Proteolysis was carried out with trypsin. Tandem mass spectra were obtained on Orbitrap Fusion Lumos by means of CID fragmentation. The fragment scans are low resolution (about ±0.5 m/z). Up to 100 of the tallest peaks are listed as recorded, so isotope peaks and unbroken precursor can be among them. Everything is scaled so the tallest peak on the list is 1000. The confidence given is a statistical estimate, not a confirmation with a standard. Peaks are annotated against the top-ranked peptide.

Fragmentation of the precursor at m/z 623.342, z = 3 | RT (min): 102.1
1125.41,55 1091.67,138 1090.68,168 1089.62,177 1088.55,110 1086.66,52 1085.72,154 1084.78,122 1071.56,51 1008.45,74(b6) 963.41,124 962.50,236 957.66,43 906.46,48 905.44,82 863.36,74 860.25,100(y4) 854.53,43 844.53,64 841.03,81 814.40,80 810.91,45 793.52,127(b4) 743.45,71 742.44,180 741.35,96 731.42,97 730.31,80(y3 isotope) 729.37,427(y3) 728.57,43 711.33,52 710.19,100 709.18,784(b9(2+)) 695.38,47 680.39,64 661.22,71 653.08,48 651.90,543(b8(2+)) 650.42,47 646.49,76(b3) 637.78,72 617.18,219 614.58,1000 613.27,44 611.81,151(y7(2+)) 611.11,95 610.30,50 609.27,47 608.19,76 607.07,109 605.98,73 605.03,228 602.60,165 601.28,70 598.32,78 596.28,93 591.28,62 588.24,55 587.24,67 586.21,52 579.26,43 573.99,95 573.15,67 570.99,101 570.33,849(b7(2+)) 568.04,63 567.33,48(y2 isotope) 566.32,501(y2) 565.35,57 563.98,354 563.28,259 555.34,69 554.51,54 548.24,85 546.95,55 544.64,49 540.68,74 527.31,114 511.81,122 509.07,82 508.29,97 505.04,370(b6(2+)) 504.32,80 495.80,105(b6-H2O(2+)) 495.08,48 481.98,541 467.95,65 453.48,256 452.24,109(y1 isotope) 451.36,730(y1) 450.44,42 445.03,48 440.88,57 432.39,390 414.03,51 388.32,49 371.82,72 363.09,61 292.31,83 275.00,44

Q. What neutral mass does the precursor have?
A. Result 1867.004 Da; calc: (m/z − 1.00728) × 3.

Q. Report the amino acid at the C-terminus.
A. It is lysine (K).

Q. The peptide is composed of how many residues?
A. 10 amino acid residues.

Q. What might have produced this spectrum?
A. (+304.21)-DLLFSQMYDK(+304.21)
P(correct): 0.99
Not ruled out: none found

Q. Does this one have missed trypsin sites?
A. Missed cleavages: none.

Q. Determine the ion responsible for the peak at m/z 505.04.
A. At m/z 505.04: b6(2+), corresponding to the first 6 residues (DLLFSQ), charge 2+.

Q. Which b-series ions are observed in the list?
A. b3, b4, b6, b7, b8 and b9.